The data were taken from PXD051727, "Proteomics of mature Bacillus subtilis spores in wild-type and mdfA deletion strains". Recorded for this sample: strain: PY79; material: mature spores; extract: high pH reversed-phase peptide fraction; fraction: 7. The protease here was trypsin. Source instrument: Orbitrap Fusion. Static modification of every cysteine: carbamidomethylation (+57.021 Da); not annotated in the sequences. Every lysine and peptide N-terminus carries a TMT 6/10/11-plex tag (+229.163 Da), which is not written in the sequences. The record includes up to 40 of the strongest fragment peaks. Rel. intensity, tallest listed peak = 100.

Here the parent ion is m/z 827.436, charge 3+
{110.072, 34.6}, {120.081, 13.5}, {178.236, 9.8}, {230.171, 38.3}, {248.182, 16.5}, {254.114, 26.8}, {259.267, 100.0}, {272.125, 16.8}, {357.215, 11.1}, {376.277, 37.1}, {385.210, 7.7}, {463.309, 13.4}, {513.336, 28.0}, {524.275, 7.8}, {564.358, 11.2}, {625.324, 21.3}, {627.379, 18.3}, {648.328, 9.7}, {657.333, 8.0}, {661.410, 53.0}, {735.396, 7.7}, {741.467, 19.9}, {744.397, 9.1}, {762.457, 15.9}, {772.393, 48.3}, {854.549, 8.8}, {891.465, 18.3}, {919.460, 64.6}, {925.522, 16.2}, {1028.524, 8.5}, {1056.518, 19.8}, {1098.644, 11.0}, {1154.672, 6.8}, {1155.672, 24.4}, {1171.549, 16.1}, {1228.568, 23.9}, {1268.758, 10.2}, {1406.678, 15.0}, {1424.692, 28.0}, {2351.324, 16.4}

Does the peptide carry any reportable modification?
No, nothing to report.

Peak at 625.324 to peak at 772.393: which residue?
Taking the difference yields 147.069, in agreement with phenylalanine (F), residue mass 147.068.

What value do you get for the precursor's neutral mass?
2479.286 Da, the result of (m/z minus 1.00728) times 3.

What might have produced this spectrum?
1. YMTFFHDGLTIYTPTSK - firm

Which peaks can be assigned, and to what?
- 376.277: y1
- 463.309: y2
- 564.358: y3
- 661.410: y4
- 762.457: y5
- 925.522: y6
- 524.275: b2
- 625.324: b3
- 772.393: b4
- 919.460: b5
- 1056.518: b6
- 1171.549: b7
- 1228.568: b8
- 1424.692: b10-H2O
- 744.397: a4
- 891.465: a5
- 1028.524: a6
- 110.072: imm(H)
- 120.081: imm(F)
- 230.171: cleaved tag

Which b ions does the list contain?
b2, b3, b4, b5, b6, b7 and b8.

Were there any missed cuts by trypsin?
The peptide contains none.

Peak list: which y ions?
y1, y2, y3, y4, y5 and y6.

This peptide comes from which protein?
General stress protein 26 (ydaG, P80238), residues 34 to 50.